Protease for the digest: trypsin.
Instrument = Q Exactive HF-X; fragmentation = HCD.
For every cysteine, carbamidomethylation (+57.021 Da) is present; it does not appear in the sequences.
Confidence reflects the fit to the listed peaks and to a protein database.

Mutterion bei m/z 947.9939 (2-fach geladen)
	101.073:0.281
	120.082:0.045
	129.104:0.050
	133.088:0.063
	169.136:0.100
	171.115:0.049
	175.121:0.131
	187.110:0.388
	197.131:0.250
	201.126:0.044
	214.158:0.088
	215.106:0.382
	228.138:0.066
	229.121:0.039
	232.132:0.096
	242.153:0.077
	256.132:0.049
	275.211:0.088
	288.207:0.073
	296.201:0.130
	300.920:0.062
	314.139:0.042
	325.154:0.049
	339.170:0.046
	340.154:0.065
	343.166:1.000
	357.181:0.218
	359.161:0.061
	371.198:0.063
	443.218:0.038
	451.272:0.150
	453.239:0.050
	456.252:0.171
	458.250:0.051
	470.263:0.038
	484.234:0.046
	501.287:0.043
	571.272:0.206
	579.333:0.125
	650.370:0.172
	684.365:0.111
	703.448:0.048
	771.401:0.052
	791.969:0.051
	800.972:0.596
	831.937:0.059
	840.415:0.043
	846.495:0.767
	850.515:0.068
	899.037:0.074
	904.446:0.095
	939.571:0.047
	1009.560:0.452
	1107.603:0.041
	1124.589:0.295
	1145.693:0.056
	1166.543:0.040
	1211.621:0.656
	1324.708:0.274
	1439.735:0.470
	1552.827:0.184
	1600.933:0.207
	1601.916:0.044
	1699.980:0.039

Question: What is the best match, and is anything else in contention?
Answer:
  DVQIDLSDYPVAQYLR (99%)

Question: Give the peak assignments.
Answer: y1 (175.121) | y2 (288.207) | y3 (451.272) | y4 (579.333) | y5 (650.370) | y7 (846.495) | y8 (1009.560) | y9 (1124.589) | y10 (1211.621) | y11 (1324.708) | y12 (1439.735) | y13 (1552.827) | b2 (215.106) | b3 (343.166) | b4 (456.252) | b6 (684.365) | b7 (771.401) | y14-H2O²⁺ (831.937) | b3-H2O (325.154) | a2 (187.110) | internal VA (171.115) | internal LS (201.126) | internal QI-CO (214.158) | internal VQ (228.138) | internal ID (229.121) | internal QI (242.153) | internal QID (357.181) | immonium Q (101.073)
Looks chimeric with: VPVPTGSLTELVTVLDKK, 2+, precursor 948.57. Ions: b2 (197.131) | y2 (275.211) | b3 (296.201) | y6 (703.448) | y10 (1145.693) | y15 (1600.933)